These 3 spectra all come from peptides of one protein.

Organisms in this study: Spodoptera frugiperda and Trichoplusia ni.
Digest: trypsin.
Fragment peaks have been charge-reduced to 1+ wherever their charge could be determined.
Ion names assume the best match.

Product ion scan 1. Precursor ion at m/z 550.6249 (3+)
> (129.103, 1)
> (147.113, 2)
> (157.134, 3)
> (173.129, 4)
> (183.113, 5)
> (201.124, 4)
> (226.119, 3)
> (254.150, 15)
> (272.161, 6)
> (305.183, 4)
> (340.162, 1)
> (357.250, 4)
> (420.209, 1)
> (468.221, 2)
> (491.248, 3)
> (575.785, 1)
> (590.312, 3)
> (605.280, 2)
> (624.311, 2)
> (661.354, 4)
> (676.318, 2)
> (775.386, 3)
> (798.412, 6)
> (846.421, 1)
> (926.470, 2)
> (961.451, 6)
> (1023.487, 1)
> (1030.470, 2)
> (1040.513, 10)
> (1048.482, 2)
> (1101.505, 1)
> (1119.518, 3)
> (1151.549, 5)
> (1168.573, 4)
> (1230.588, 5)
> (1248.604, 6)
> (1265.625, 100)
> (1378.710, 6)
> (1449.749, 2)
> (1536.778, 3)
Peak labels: [(147.113, "y_1+ +K"), (305.183, "y_3+ +SA"), (420.209, "y_4+ +D"), (491.248, "y_5+ +A"), (590.312, "y_6+ +V"), (661.354, "y_7+ +A"), (798.412, "y_8+ +H"), (926.470, "y_9+ +Q"), (1040.513, "y_10+ +N"), (1168.573, "y_11+ +Q"), (1265.625, "y_12+ +P"), (1378.710, "y_13+ +I"), (1449.749, "y_14+ +A"), (1536.778, "y_15+ +S"), (201.124, "b_2+ +LS"), (272.161, "b_3+ +A"), (129.103, "y_1-H2O+"), (1023.487, "y_10-NH3+"), (1151.549, "y_11-NH3+"), (575.785, "y_11-H2O++"), (1248.604, "y_12-NH3+"), (624.311, "y_12-H2O++"), (183.113, "b_2-H2O+"), (254.150, "b_3-H2O+"), (173.129, "a_2+"), (226.119, "int. PQ"), (340.162, "int. PQN"), (468.221, "int. PQNQ"), (605.280, "int. PQNQH"), (676.318, "int. PQNQHA")]
Interpretation: LSAIPQNQHAVADSAK
Estimated confidence: 99%
Competing matches: -

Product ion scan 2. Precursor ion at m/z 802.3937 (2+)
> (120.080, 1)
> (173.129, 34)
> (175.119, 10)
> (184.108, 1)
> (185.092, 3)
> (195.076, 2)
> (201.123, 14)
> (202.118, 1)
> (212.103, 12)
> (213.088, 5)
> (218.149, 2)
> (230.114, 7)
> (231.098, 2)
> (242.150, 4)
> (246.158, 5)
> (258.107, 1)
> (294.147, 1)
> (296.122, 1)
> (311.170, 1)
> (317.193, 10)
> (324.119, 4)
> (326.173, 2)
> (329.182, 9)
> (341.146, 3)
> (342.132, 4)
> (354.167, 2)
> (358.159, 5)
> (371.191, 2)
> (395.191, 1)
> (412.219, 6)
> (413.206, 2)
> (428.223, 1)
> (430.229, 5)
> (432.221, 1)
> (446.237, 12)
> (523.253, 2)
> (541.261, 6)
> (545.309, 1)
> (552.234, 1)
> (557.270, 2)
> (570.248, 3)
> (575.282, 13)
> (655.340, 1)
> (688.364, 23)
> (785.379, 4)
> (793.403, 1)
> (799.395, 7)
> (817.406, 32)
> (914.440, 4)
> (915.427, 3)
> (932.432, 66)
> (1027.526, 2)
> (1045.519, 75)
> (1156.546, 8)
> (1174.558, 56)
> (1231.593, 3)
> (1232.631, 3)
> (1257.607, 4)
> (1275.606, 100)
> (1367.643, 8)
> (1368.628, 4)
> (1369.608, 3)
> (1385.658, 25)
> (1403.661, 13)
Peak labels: [(175.119, "y_1+ +R"), (246.158, "y_2+ +A"), (317.193, "y_3+ +A"), (446.237, "y_4+ +E"), (575.282, "y_5+ +E"), (688.364, "y_6+ +L"), (817.406, "y_7+ +E"), (932.432, "y_8+ +D"), (1045.519, "y_9+ +L"), (1174.558, "y_10+ +E"), (1275.606, "y_11+ +T"), (1403.661, "y_12+ +Q"), (201.123, "b_2+ +SL"), (329.182, "b_3+ +Q"), (430.229, "b_4+ +T"), (428.223, "y_4-H2O+"), (557.270, "y_5-H2O+"), (799.395, "y_7-H2O+"), (1156.546, "y_10-H2O+"), (1257.607, "y_11-H2O+"), (1385.658, "y_12-H2O+"), (311.170, "b_3-H2O+"), (412.219, "b_4-H2O+"), (413.206, "b_4-NH3+"), (541.261, "b_5-H2O+"), (173.129, "a_2+"), (202.118, "int. QT-CO"), (212.103, "int. QT-H2O"), (213.088, "int. TE-H2O"), (230.114, "int. QT"), (231.098, "int. TE"), (242.150, "int. LQ"), (358.159, "int. ELD")]
Interpretation: SLQTELDELEEAAR
Estimated confidence: 99%
Competing matches: -

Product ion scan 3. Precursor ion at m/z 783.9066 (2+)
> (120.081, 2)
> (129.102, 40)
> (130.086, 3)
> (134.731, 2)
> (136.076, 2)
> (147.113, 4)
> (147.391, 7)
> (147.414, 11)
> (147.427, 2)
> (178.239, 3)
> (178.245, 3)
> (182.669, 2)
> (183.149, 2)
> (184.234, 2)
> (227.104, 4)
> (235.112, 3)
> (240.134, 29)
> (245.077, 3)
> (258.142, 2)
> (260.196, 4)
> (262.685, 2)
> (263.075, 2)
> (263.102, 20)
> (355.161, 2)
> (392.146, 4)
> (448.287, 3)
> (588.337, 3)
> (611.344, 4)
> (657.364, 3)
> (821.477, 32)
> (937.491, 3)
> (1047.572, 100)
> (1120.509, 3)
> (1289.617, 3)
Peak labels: [(147.113, "y_1+ +K"), (260.196, "y_2+ +L"), (611.344, "y_5+ +YST"), (821.477, "y_7+ +PI"), (1047.572, "y_9+ +PE"), (588.337, "y_10++ +K"), (263.102, "b_2+ +FD"), (392.146, "b_3+ +E"), (129.102, "y_1-H2O+"), (130.086, "y_1-NH3+"), (1289.617, "b_11-H2O+"), (227.104, "int. PE"), (245.077, "int. DE"), (120.081, "Imm-F"), (136.076, "Imm-Y")]
Interpretation: FDEKPEPIYSTLK
Estimated confidence: 99%
Competing matches: -

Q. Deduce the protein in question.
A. Talin-1 isoform X1 (LOC113499982, A0A7E5W6Y1, Trichoplusia ni).